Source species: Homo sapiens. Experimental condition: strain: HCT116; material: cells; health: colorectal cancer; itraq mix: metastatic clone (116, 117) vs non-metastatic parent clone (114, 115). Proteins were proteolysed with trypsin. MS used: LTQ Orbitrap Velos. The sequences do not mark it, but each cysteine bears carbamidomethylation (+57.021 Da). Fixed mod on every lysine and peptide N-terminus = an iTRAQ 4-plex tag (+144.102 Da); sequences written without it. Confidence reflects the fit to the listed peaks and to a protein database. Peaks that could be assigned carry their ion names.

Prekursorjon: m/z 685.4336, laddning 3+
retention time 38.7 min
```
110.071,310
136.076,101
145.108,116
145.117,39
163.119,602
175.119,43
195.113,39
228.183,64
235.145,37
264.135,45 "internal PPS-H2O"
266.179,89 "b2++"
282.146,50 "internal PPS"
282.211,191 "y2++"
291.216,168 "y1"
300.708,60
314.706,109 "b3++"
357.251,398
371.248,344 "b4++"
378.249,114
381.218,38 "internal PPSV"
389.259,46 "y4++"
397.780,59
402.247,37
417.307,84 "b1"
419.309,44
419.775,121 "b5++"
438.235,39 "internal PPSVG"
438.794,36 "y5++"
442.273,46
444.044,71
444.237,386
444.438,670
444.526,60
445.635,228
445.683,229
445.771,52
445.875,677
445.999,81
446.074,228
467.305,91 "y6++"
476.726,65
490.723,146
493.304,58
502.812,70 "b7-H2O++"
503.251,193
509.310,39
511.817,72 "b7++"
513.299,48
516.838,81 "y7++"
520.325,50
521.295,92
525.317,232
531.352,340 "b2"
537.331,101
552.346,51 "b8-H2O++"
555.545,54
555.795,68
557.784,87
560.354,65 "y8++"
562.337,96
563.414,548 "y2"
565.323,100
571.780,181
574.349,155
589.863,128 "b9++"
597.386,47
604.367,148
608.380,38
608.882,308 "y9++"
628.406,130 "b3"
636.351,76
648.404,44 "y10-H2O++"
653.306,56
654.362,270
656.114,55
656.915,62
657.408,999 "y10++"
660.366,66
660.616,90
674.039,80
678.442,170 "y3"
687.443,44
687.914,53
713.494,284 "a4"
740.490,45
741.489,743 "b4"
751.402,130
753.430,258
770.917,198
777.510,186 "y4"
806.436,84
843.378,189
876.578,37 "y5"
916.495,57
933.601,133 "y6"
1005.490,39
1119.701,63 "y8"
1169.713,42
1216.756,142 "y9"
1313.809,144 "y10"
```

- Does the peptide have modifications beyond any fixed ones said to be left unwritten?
  Nope.

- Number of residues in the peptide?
  Residue count: 14.

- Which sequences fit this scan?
  KNPLPPSVGVVDKK
ID confidence: near certain, 99%

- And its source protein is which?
  SERPINE1 mRNA-binding protein 1 (SERBP1, Q8NC51), residues 79 to 92.

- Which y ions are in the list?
  y1, y2, y3, y4, y5, y6, y7, y8, y9 and y10.